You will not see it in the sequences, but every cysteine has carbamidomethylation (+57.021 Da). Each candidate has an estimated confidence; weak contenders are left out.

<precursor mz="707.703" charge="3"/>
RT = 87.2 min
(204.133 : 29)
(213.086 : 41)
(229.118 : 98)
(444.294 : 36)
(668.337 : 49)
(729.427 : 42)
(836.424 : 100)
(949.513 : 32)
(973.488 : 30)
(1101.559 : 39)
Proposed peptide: DALRPDPALAGADEGLDLGVR (90%)
Modified residues: none | Calculated mass: 2120.0862 Da | Explained intensity: 88% | Bonds covered: 6 of 20 | Neutral mass: 2120.087 Da
Peak identities:
y4: 444.294
y7 +GLD: 729.427
y11: 1101.559
b6: 668.337
b8 +PA: 836.424
b9 +L: 949.513
PD internal: 213.086
LD internal: 229.118

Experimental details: This one is from Microbacterium sp. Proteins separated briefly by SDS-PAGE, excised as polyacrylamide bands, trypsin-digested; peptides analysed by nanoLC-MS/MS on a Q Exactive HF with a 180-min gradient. Conditions of this sample: strain: Viu2A. Proteins were proteolysed with trypsin. The spectra were recorded on Q Exactive HF.